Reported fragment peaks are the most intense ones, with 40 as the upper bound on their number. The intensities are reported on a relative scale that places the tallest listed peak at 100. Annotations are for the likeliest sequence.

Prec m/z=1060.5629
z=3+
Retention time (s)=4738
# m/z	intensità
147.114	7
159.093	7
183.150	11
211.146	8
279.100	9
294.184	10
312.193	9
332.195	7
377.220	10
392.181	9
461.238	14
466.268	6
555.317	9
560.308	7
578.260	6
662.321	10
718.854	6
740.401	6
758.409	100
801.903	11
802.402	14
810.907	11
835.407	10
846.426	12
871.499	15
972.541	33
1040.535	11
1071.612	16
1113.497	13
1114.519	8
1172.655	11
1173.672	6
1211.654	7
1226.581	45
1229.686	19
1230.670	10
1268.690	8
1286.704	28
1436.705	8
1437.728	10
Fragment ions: y1 at 147.114, y3 at 332.195, y4 at 461.238, y5 at 560.308, y7 at 758.409, y8 at 871.499, y9 at 972.541, y10 at 1071.612, y11 at 1172.655, y12 at 1229.686, y13 at 1286.704, b2 at 279.100, b3 at 392.181, b4 at 578.260, b8 at 1113.497, b9 at 1226.581, b10^2 at 662.321, y7-H2O at 740.401, y13-H2O at 1268.690, b13-H2O^2 at 810.907, b14-H2O^2 at 846.426, internal IP-CO at 183.150, internal IP at 211.146, internal PIT-H2O at 294.184, internal PIT at 312.193, internal PITTAA at 555.317, imm. W at 159.093
Match: YDIWYDKEIPITTAALGGTVTIPTVEGQK 99%
Chemical formula: C146H227N33O46

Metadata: Species sampled: Saccharomyces cerevisiae. Sample details: material: mitochondria; genotype: fmp40 deletion; method: Orbitrap Exploris 480, DDA positive mode. Proteins were digested with trypsin. Fragment ions were generated by HCD.